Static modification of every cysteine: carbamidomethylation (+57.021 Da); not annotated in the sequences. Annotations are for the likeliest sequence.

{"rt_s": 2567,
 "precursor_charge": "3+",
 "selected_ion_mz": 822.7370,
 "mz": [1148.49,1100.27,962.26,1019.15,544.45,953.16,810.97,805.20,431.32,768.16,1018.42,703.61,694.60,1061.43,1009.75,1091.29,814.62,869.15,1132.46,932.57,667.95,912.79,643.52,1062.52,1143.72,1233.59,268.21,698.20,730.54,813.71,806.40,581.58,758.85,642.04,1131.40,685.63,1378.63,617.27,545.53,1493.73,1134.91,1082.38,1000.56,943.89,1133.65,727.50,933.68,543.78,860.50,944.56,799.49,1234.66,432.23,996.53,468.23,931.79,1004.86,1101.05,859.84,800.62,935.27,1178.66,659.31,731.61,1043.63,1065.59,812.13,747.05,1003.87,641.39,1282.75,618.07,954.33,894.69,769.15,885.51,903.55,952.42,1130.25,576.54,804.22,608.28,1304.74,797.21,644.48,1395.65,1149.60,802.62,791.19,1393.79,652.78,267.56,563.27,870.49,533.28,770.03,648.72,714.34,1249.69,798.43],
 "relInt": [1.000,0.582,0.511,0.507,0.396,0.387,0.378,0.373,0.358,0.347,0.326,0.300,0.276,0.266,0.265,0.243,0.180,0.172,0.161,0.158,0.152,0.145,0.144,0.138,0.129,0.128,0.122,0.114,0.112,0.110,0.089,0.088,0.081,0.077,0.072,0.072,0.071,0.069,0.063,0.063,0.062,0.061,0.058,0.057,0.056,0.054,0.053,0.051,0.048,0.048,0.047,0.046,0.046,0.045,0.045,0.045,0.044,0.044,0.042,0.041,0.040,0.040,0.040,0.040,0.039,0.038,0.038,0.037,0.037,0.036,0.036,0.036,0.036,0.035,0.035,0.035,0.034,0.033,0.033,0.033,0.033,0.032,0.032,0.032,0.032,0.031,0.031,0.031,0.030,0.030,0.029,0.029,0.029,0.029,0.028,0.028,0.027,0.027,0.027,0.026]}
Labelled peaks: y2 at 268.21, y3 at 431.32, y3 M+1 at 432.23, y4 at 544.45, y4 M+1 at 545.53, y5 at 643.52, y5 M+1 at 644.48, b13²⁺ at 667.95, b14-H2O²⁺ at 694.60, b14²⁺ at 703.61, b7 at 727.50, y6 at 730.54, y6 M+1 at 731.61, b15-H2O²⁺ at 758.85, b15²⁺ at 768.16, y7-H2O at 799.49, b8 at 814.62, b17²⁺ at 869.15, y16²⁺ at 870.49, b18²⁺ at 912.79, y8 at 932.57, y8 M+1 at 933.68, b19-H2O²⁺ at 953.16, b19²⁺ at 962.26, b20-H2O²⁺ at 1009.75, b20²⁺ at 1018.42, y9-H2O at 1043.63, y9 at 1061.43, y9 M+1 at 1062.52, b21-H2O²⁺ at 1091.29, b21²⁺ at 1100.27, y10 at 1132.46, y10 M+1 at 1133.65, b22²⁺ at 1143.72, y11 or b12 at 1233.59, y12 at 1304.74
Peptide call: ER[+6.0201]PAPAVSSTCATAEDSSVLYSR[+6.0201] (high, 99%)
Modifications: a heavy SILAC label on R2 and a heavy SILAC label on R23
Cleavages seen: 12 of 22
Taxon: Mus musculus
Residues the ladder does not order: E1-V7, S9-C11, A12-T13, D16-S17

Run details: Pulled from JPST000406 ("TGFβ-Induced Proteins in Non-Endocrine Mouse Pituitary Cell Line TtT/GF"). Origin (species): Mus musculus. The sample: strain: TtT/GF; material: cultured cells; silac mix: vehicle (light) and SB431542 TGFβ receptor I inhibitor (heavy); fraction: fraction 4. The peptides result from digestion with trypsin. Acquired on LTQ Orbitrap. Expect fragment mass errors of up to 0.5 m/z.